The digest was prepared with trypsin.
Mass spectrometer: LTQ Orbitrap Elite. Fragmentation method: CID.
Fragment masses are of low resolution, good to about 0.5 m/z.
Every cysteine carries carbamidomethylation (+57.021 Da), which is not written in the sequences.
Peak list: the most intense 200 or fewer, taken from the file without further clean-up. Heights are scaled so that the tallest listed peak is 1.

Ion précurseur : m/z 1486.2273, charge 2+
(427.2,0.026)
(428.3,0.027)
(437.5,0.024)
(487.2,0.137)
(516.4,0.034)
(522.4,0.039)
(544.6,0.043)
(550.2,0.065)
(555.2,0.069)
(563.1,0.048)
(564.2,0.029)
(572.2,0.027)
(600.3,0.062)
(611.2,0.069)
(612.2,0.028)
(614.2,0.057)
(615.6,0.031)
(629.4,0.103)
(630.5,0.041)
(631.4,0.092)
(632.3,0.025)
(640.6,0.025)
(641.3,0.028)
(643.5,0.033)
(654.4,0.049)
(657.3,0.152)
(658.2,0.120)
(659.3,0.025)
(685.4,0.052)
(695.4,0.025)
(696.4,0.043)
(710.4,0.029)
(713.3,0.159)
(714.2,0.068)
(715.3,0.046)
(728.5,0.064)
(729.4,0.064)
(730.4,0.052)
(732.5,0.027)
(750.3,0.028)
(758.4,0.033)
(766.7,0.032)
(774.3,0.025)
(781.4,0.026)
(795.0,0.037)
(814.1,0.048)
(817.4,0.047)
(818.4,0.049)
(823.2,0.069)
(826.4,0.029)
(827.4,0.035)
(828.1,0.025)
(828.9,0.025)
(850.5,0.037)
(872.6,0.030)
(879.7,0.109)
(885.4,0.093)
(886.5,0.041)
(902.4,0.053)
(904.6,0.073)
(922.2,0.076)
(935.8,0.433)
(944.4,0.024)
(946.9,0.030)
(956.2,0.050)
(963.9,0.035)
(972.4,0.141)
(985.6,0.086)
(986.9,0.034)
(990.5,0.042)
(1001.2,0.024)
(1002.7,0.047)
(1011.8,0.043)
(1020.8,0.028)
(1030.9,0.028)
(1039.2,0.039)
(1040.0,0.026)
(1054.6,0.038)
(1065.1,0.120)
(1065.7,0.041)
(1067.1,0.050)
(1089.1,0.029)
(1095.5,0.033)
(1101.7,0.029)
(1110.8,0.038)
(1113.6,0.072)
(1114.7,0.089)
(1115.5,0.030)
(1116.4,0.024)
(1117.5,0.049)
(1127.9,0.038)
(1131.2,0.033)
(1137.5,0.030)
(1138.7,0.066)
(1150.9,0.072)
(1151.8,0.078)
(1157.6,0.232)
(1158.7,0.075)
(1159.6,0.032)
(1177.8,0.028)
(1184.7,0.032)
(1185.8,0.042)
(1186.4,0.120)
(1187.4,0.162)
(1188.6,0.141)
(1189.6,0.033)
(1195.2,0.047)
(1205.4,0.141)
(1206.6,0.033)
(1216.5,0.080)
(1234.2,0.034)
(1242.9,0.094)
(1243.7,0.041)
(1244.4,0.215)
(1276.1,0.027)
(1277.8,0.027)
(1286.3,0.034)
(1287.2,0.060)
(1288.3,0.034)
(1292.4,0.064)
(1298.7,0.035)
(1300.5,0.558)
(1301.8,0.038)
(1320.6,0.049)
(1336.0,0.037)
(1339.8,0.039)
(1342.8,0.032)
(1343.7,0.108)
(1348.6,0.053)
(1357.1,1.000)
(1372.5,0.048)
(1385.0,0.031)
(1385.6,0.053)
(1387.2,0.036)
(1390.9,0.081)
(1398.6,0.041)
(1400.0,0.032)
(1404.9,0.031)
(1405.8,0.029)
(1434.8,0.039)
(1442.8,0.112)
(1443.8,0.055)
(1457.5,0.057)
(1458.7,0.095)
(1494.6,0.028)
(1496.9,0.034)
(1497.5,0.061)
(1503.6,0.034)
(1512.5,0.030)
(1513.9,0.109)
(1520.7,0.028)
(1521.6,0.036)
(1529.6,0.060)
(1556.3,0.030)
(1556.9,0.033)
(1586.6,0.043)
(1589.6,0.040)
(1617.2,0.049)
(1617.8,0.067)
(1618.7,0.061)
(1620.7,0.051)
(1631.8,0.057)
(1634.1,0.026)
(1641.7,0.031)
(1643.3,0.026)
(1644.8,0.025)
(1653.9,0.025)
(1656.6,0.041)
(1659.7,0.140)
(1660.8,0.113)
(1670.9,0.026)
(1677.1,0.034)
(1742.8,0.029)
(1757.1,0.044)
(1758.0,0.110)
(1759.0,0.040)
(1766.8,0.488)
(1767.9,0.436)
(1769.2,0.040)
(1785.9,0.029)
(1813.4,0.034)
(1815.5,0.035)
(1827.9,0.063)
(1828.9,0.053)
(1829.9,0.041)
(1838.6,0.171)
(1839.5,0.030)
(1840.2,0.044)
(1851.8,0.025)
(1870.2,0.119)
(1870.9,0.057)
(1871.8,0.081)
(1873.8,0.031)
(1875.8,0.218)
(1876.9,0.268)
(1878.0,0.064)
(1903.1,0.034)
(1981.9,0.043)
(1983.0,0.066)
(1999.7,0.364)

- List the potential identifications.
  (pyro)-QFLDGIADGPVPFRYPAGDYHADLLPGS
Assignment confidence: 0.98

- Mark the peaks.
  487.2 is b4 | 629.4 is a6 | 657.3 is b6 | 826.4 is b8-NH3 | 972.4 is y9 | 1065.1 is y20++ | 1242.9 is y24++ | 1300.5 is y25++ | 1357.1 is y26++ | 1457.5 is y14-H2O | 1641.7 is b15-H2O | 1659.7 is b15 | 1660.8 is b15 iso1 | 1827.9 is b17 | 1828.9 is b17 iso1 | 1875.8 is y17 | 1876.9 is y17 iso1 | 1981.9 is b19-H2O | 1999.7 is b19

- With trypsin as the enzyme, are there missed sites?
  The number of missed sites is 1: after R14.

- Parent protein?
  Intermembrane phospholipid transport system ATP-binding protein MlaF (mlaF, P63388), residues 242 to 269.